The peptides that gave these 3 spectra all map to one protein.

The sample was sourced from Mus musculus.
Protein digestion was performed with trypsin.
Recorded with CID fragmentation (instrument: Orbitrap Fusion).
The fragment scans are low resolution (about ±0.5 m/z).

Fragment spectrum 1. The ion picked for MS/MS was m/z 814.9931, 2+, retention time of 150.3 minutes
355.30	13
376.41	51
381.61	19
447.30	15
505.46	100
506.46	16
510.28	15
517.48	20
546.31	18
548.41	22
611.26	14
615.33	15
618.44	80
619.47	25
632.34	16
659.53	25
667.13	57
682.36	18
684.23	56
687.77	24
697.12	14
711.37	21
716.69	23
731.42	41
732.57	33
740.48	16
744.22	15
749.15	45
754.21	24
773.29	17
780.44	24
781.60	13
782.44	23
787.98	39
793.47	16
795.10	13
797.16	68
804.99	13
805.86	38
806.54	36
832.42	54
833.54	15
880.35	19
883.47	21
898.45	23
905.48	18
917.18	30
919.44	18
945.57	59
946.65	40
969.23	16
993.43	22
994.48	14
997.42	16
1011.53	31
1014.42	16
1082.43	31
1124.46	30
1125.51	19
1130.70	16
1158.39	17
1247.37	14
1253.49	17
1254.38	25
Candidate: AALSGANVLTLIEK(+229.16)
ID confidence: high, 99%
Assigned peaks: 376.41 is y1 | 505.46 is y2 | 618.44 is y3 | 731.42 is y4 | 832.42 is y5 | 945.57 is y6 | 615.33 is y9 2+ | 684.23 is b8 | 797.16 is b9 | 898.45 is b10 | 1011.53 is b11 | 1124.46 is b12 | 1253.49 is b13 | 780.44 is b9-NH3 | 880.35 is b10-H2O | 993.43 is b11-H2O | 805.86 is parent-H2O 2+ | 506.46 is y2 M+1 | 619.47 is y3 M+1 | 781.60 is b9-NH3 M+1 | 833.54 is y5 M+1 | 946.65 is y6 M+1 | 1125.51 is b12 M+1

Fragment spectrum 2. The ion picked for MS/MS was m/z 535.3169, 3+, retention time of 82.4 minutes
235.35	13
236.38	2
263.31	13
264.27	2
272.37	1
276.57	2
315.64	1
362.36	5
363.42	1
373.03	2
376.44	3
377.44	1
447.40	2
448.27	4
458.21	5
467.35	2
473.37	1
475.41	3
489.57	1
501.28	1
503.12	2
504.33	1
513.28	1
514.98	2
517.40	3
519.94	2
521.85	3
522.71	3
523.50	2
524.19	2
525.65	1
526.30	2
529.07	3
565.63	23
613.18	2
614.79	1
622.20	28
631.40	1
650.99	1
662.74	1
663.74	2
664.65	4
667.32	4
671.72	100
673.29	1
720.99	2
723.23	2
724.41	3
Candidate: YVVISQGLDK(+229.16)PR
ID confidence: high, 99%
Assigned peaks: 521.85 is y7 2+ | 565.63 is y8 2+ | 622.20 is y9 2+ | 671.72 is y10 2+ | 263.31 is b2 | 362.36 is b3 | 475.41 is b4 | 235.35 is a2 | 363.42 is b3 M+1

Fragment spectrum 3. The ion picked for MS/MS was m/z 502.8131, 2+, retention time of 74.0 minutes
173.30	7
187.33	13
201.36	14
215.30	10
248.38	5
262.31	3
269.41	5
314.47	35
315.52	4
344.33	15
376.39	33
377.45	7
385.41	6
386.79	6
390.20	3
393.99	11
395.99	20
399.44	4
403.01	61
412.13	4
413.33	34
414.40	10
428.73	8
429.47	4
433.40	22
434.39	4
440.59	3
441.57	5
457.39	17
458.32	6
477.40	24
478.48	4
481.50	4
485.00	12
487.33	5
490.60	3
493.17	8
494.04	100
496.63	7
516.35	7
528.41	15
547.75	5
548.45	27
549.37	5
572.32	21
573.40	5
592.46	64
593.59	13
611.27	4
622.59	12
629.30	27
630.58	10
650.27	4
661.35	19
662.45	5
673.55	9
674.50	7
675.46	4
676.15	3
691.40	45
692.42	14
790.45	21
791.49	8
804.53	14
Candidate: SIIVDTK(+229.16)
ID confidence: fairly high, 95%
Assigned peaks: 376.39 is y1 | 477.40 is y2 | 592.46 is y3 | 691.40 is y4 | 804.53 is y5 | 403.01 is y5 2+ | 314.47 is b3 | 413.33 is b4 | 528.41 is b5 | 629.30 is b6 | 393.99 is y5-H2O 2+ | 173.30 is a2 | 385.41 is a4 | 494.04 is parent-H2O 2+ | 377.45 is y1 M+1 | 414.40 is b4 M+1 | 478.48 is y2 M+1 | 593.59 is y3 M+1 | 692.42 is y4 M+1

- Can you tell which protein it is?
  Prolow-density lipoprotein receptor-related protein 1 (Lrp1, Q91ZX7).